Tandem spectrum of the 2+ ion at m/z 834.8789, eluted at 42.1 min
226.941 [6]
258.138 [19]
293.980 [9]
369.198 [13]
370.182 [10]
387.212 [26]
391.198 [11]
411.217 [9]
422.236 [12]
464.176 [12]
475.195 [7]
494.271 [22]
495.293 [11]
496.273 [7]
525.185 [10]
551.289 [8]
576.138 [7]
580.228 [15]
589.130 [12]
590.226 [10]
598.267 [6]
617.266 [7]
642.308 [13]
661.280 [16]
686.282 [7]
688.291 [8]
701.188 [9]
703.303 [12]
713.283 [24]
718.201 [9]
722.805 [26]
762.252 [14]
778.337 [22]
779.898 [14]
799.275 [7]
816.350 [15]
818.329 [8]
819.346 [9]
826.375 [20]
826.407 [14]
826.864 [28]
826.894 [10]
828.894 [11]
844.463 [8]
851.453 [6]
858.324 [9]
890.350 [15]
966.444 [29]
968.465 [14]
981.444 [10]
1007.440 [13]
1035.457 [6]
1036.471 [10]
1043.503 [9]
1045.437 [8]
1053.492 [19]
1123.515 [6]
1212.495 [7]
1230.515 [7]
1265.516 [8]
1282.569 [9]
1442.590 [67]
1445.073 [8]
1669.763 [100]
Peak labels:
y(3) 422.24
y(9) 966.44
y(10) 1053.49
y(12) 1282.57
y(13) 1442.59
y(14)++ 778.34
b(3) 387.21
b(6) 703.30
b(7) 818.33
y(10)-H2O 1035.46
y(10)-NH3 1036.47
y(12)-NH3 1265.52
y(13)-NH3++ 713.28
b(3)-H2O 369.20
b(5)-H2O 598.27
b(6)-NH3 686.28
b(8)-NH3 858.32
b(12)-NH3 1230.52
precursor-NH3++ 826.38
Candidates: {"LIC(+57.02)DNSN(+0.98)GSVDAFQK": "good"}
Modified residues: carbamidomethylation on C3 and deamidation on N7
Molecular formula: C69H109N19O27S
Calculated monoisotopic mass: 1667.7461 Da
Precursor mass error: -1.7 ppm
Intensity explained: 35%
Source protein: Glutamyl-tRNA reductase 1 (hemA1, A5FLE3)
Protein's organism: Flavobacterium johnsoniae
Order not fixed by the main ion series: D4-N5, G8-A12, F13-K15

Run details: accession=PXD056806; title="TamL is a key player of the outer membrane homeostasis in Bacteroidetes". The origin of the sample is Flavobacterium johnsoniae. Conditions of this sample: medium: CYE medium. Protease for the digest: trypsin. The instrument in this experiment was timsTOF Pro.